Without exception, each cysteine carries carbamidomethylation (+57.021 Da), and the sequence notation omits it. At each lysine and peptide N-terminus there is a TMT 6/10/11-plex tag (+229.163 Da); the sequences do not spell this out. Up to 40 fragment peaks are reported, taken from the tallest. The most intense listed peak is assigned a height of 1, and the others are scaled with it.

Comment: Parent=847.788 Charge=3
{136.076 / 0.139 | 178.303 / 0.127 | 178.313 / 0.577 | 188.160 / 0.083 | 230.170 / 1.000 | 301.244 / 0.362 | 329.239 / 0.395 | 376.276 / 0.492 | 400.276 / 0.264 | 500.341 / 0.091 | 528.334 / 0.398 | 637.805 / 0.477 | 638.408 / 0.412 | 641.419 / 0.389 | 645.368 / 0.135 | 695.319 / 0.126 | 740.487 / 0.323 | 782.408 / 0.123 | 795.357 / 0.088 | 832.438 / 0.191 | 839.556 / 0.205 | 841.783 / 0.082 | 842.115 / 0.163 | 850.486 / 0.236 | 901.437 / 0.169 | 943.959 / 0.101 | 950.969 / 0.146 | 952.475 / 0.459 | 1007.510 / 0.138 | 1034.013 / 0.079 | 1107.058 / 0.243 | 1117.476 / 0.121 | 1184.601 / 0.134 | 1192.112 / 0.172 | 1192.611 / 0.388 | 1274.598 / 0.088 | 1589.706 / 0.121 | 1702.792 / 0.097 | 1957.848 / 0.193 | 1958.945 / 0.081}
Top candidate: none found
Neutral mass: 2540.342 Da

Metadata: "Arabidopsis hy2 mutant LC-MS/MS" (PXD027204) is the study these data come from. In terms of species, the sample is from Arabidopsis thaliana. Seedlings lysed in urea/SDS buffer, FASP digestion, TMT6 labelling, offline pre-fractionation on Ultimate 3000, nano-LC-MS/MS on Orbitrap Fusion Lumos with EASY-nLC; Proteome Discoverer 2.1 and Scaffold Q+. Sample conditions: strain: Col-4; material: seedlings; genotype: wild type; medium: half-strength Murashige and Skoog, 1% sucrose, agar; fraction: 5. Digestion of the proteins employed trypsin. Measured on Orbitrap Fusion Lumos (HCD).